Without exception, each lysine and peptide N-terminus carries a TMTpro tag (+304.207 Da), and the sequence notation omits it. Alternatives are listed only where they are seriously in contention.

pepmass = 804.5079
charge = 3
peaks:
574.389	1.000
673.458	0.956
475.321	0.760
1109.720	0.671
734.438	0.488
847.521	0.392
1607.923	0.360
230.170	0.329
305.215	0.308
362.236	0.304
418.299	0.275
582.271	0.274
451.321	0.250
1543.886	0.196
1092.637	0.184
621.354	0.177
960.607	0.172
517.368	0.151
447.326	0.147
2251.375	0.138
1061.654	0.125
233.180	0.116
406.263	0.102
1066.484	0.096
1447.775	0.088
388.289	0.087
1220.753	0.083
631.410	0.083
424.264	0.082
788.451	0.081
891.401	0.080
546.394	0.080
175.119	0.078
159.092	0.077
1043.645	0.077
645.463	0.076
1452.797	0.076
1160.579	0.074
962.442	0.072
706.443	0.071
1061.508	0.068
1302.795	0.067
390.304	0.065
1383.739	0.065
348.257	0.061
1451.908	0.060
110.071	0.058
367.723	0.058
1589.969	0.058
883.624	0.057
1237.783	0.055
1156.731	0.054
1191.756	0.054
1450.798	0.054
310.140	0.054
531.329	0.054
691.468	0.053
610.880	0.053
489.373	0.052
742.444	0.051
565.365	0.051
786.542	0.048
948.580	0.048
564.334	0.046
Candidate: TGTGLLLTLQPEKK
Conf.: 99%
Modified residues: only the fixed ones
Formula: C91[13C]21H194N20[15N]6O30
Error: +1.6 ppm
Intensity explained: 31%
Protein match: Lysosomal acid glucosylceramidase (Gba1, P17439)
Neutral mass: 2410.502 Da
Peak identities: cleaved tag 305.215, b1 406.263, y1 451.321, b3 564.334, y5-NH3^2+ 610.880, b4 621.354, a5 706.443, b5 734.438, b6 847.521, y2 883.624, b7 960.607, b8-H2O 1043.645, b8 1061.654, y4 1109.720, b9-H2O 1156.731, y5-NH3 1220.753, y5 1237.783, b10 1302.795, y7 1451.908

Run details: Sampled organism(s): Mus musculus. Sample details: strain: C57BL/6J; genotype: wild type; mixed in run: ages 6, 15, 24 and 30 months. The proteins were cleaved with trypsin. The instrument was Orbitrap Fusion Lumos.